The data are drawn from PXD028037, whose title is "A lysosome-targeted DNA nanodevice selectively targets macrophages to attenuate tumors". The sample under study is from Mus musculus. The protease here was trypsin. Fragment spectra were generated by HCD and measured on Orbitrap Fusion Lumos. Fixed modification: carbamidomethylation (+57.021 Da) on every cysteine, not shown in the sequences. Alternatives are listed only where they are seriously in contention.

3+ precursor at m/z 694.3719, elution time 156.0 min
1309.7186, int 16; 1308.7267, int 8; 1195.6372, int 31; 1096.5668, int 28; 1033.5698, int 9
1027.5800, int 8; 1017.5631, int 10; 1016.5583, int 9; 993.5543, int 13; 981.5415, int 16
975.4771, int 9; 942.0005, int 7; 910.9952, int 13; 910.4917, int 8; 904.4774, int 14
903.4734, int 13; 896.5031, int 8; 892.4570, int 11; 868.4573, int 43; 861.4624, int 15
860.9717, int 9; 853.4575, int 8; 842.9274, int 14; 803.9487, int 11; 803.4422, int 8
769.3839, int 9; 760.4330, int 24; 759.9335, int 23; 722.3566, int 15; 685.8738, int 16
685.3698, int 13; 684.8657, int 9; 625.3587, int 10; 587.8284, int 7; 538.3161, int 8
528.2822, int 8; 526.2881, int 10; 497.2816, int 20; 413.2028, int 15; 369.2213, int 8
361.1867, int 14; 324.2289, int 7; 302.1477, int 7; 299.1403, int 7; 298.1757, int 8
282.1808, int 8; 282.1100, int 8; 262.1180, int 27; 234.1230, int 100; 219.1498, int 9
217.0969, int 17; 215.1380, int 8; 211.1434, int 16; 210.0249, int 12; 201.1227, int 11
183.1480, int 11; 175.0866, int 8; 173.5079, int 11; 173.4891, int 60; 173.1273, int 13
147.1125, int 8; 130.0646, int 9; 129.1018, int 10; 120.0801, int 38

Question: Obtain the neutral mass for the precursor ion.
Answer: By the relation M = (m/z − 1.00728) × 3, M is 2080.094 Da.

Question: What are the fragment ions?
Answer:
* 147.1125 = y1 +K
* 528.2822 = y4 +AFY
* 868.4573 = y7 +PKD
* 981.5415 = y8 +I
* 1096.5668 = y9 +D
* 1195.6372 = y10 +V
* 1308.7267 = y11 +I
* 759.9335 = y13++ +PI
* 803.4422 = y14++ +S
* 860.9717 = y15++ +D
* 910.4917 = y16++ +V
* 262.1180 = b2 +NF
* 361.1867 = b3 +V
* 129.1018 = y1-H2O
* 234.1230 = a2
* 298.1757 = int. SPI
* 324.2289 = int. PII
* 413.2028 = int. DSPI
* 722.3566 = int. PKDAFY
* 120.0801 = immonium F
* 760.4330 = y13++ isotope
* 803.9487 = y14++ isotope
* 910.9952 = y16++ isotope

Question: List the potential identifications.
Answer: NFVDSPIIVDIPKDAFYK - 99%